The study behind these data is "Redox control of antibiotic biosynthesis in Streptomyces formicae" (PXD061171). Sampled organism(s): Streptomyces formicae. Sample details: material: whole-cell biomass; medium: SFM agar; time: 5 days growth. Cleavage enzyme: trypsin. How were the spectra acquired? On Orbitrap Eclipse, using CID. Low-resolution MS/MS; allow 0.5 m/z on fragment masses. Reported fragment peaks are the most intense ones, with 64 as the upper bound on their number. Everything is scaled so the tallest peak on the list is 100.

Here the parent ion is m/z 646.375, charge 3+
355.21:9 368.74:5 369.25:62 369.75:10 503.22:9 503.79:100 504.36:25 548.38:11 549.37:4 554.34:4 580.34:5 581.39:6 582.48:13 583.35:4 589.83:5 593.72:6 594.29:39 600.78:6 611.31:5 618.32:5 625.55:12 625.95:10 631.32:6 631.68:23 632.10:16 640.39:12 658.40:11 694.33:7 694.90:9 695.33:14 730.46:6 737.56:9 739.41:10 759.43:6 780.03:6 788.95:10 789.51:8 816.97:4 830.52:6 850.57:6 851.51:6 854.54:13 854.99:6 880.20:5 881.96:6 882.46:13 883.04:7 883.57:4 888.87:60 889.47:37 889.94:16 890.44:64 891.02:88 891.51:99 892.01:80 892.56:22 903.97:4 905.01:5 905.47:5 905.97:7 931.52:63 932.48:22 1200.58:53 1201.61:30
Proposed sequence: (tmtpro)-K(tmtpro)PGDTATPTVWR
Est. probability: 99%
Modifications: a TMTpro tag on the N-terminus and a TMTpro tag on K1; Elemental formula: C75[13C]14H143N19[15N]4O24; Share of listed intensity explained: 42%; Bond coverage: 9 of 11; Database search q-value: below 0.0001; From protein: Peptidase C39-like domain-containing protein (KY5_1182c, A0A291Q361); Location: 199-210; Measured neutral mass: 1936.103 Da
Ions assigned:
m/z 658.40: y5
m/z 759.43: y6
m/z 830.52: y7
m/z 931.52: y8
m/z 1200.58: y11
m/z 600.78: y11++
m/z 737.56: b1
m/z 369.25: b1++
m/z 891.51: b3
m/z 503.79: b4++
m/z 554.34: b5++
m/z 589.83: b6++
m/z 739.41: b9++
m/z 788.95: b10++
m/z 882.46: b11++
m/z 730.46: b9-H2O++
m/z 780.03: b10-H2O++
m/z 932.48: y8 isotope
m/z 1201.61: y11 isotope